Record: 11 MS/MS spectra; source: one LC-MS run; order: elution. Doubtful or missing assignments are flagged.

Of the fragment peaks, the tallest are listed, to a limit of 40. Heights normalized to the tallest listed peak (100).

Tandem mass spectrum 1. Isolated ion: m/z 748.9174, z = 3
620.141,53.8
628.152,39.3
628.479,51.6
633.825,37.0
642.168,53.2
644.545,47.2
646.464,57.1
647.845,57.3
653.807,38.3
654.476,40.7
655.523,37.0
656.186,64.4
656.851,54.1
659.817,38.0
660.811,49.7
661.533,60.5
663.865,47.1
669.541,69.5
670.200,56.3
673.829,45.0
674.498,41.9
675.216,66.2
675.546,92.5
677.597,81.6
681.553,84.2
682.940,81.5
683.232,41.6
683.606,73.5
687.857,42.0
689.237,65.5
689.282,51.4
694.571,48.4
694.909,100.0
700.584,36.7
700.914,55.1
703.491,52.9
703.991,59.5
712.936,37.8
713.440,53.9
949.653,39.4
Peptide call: unknown

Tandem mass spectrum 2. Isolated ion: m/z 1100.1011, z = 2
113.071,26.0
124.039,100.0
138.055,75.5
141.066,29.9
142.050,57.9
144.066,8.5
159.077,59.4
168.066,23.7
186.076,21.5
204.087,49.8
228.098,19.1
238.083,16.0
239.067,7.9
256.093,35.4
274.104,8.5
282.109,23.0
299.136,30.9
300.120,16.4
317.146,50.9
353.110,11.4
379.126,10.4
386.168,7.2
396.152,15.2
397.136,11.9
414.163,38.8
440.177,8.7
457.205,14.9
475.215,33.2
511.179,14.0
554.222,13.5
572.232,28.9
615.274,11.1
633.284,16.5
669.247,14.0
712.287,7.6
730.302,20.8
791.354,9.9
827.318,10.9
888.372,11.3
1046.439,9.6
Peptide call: (ac)-GAGASAEEK(tmt)HSRELEK(tmt)
Match confidence: 0.70
Close rivals: other, probability 0.30
Peak identities:
- 228.098: b3+
- 299.136: b4+
- 386.168: b5+
- 457.205: b6+

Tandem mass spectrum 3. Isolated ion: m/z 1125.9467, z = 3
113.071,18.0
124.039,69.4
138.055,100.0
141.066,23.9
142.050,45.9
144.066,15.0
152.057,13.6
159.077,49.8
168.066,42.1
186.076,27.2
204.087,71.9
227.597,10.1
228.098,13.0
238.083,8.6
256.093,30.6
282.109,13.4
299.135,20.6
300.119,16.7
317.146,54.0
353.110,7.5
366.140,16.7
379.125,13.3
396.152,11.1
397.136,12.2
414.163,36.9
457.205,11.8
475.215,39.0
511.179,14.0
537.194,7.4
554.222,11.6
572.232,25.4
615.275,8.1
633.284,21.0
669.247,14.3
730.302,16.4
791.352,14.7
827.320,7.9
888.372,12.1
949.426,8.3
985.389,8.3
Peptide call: (tmt)-NC(cam)EAC(cam)SLNSHGRC(cam)ALAYK(tmt)VK(tmt)PPR
Match confidence: 0.60
Close rivals: other, probability 0.40
Peak identities:
- 615.275: b3-H2O+
- 633.284: b3+
- 888.372: b13++

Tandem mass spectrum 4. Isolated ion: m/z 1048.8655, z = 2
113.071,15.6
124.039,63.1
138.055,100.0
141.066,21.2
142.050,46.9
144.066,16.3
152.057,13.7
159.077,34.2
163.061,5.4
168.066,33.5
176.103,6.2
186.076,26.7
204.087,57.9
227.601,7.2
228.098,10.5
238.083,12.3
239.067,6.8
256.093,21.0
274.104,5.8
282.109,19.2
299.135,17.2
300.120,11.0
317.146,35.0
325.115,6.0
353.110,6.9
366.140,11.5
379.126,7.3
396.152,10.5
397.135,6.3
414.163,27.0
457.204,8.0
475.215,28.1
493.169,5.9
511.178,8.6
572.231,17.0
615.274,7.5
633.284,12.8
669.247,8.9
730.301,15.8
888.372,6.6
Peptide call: unassigned

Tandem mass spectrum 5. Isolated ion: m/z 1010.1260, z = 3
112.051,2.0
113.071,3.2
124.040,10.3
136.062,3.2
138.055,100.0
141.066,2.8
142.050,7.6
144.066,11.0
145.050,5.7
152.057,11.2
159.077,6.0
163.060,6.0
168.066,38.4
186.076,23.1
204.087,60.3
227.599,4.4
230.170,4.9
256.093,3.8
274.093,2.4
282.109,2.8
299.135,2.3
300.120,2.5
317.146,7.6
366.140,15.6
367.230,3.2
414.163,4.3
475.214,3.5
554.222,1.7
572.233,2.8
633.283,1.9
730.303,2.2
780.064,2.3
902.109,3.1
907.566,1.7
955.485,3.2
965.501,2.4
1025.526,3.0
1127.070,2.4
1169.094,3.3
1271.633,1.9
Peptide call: no confident match

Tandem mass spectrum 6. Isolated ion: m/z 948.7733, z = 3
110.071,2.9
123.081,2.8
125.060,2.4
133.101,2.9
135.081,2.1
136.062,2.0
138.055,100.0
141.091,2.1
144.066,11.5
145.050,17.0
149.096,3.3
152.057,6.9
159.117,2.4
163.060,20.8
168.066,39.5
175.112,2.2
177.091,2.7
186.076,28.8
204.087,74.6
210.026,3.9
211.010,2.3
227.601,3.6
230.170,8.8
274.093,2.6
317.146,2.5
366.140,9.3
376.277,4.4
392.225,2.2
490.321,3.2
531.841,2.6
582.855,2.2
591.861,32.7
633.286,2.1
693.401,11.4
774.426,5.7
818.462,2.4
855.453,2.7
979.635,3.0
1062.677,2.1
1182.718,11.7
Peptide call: no confident match

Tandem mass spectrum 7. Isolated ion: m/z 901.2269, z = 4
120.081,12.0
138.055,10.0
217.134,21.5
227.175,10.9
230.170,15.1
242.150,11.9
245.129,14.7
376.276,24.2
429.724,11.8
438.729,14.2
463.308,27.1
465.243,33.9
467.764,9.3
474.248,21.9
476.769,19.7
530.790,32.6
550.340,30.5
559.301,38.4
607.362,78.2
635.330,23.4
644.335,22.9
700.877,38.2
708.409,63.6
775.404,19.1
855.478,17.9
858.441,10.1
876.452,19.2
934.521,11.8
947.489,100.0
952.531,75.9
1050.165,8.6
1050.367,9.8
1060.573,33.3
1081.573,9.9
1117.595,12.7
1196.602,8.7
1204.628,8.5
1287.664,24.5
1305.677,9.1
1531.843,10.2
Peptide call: (tmt)-TSPISLDDSDIEVRLNSWNLGIENPRYLR
Match confidence: 0.20
Close rivals: (tmt)-TLYSSVSRSTDVSYSDSDLVNFIQANFK(tmt), probability 0.10; (tmt)-YNYQSDSSGSYVFEC(cam)TVATVLALRREK(tmt), probability 0.10; other, probability 0.60
Peak identities under the best match:
- 465.243: y7-H2O++
- 474.248: y7++
- 530.790: y8++
- 559.301: y9++
- 607.362: y4+
- 947.489: y7+
- 1060.573: y8+
- 1117.595: y9+

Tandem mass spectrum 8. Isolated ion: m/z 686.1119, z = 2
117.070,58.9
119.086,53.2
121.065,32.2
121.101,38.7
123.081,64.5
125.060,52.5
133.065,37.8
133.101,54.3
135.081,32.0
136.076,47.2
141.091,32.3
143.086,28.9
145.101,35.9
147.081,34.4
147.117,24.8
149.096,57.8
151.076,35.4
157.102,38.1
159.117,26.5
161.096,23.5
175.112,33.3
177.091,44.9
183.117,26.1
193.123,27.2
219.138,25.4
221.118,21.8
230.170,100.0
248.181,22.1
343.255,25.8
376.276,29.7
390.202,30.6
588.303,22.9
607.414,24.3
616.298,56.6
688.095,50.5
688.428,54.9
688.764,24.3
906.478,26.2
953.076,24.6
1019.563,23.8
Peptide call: no confident match

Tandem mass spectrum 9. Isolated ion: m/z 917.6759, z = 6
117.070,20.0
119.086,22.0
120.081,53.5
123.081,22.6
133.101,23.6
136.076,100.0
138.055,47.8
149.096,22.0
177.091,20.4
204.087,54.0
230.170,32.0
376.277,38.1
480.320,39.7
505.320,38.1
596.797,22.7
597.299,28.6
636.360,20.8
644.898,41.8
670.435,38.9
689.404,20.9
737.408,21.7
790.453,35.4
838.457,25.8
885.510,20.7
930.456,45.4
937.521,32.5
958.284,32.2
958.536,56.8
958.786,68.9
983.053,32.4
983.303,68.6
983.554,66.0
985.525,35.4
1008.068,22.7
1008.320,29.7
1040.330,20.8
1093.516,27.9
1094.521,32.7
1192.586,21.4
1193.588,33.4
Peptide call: not identified
Part of the spectrum fits: (tmt)-WGEAGAEYVVESTGVFTTMEK(tmt)/3 at m/z 917.14, with y1+ 376.277, y2+ 505.320, y3+ 636.360, y4+ 737.408, y5+ 838.457, b7+ 930.456, y6+ 985.525, b8+ 1093.516, b9+ 1192.586

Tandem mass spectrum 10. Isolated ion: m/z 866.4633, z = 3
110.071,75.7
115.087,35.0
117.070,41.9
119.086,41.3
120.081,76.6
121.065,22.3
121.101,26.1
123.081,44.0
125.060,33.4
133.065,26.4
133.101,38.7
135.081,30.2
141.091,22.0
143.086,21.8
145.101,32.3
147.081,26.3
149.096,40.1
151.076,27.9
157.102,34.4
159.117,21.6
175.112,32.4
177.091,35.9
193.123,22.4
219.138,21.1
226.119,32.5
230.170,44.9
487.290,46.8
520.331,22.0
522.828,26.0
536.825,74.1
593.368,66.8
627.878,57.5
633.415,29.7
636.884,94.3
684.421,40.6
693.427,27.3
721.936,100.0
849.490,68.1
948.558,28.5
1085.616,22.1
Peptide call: (tmt)-AFLVGQQVTLADLM(ox)SLEELM(ox)Q
Match confidence: 0.60
Close rivals: (tmt)-STAFRGDRGNDESPIEM(ox)IK(tmt), probability 0.10; other, probability 0.30
Peak identities under the best match:
- 120.081: immonium F
- 230.170: whole tag

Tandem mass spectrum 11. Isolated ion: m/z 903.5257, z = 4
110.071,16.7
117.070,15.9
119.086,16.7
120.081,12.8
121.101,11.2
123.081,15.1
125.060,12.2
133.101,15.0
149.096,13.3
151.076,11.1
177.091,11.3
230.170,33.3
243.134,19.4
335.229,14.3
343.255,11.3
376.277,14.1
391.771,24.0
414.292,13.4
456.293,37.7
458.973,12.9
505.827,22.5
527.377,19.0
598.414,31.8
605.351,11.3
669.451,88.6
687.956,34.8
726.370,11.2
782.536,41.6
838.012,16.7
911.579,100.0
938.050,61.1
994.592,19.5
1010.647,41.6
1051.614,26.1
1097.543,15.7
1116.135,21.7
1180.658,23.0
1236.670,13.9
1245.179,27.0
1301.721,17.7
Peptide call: unknown

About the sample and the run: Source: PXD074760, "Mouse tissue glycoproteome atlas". Source organism: Mus musculus. Experimental condition: strain: C57BL/6N; material: small intestine; extract: glycopeptide enriched (ZIC-HILIC); sex: 5 male and 5 female mice plus pooled reference in one TMT set. Digestion of the proteins employed trypsin. MS2 spectra: HCD, acquired on Orbitrap Exploris 240.